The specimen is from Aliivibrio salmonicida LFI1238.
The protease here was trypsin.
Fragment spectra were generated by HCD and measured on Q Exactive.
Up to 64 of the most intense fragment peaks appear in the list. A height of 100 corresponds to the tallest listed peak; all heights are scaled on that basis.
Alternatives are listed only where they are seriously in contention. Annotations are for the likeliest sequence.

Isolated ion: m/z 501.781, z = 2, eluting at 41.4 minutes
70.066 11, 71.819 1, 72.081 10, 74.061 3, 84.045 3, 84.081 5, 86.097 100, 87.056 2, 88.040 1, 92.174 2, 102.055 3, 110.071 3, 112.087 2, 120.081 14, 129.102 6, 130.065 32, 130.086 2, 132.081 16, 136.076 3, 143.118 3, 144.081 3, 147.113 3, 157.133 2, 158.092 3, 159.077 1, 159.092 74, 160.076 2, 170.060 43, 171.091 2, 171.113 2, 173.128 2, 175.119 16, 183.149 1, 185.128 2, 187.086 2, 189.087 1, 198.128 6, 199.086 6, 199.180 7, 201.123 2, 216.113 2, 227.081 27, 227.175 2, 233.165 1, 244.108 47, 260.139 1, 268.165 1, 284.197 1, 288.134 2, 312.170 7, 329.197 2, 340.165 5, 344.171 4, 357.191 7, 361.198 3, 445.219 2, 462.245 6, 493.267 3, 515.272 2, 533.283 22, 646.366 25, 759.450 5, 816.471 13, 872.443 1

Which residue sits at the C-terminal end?
R (arginine).

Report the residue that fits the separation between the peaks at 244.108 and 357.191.
The peaks are 113.083 apart, matching leucine or isoleucine (L/I) with residue mass 113.084.

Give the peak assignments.
74.061 imm T | 86.097 imm L/I | 112.087 imm R-NH3 | 143.118 int GI-CO | 157.133 int IA-CO | 158.092 y1-NH3 | 159.092 imm W | 171.113 int GI | 175.119 y1 | 185.128 int IA | 199.180 int II-CO | 216.113 a2 | 227.175 int II | 244.108 b2 | 260.139 int TW-CO | 284.197 int GII | 288.134 int TW | 329.197 a3 | 344.171 y2-NH3 | 357.191 b3 | 361.198 y2 | 445.219 y3-NH3 | 462.245 y3 | 493.267 precursor-NH3++ | 515.272 y4-H2O | 533.283 y4 | 646.366 y5 | 759.450 y6 | 816.471 y7

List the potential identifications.
WGIIATWR
Posterior probability: 99%

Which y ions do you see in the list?
y1, y2, y3, y4, y5, y6 and y7.

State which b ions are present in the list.
b2 and b3.

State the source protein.
Isoaspartyl peptidase (VSAL_I1658, B6EMF9), residues 6 to 13.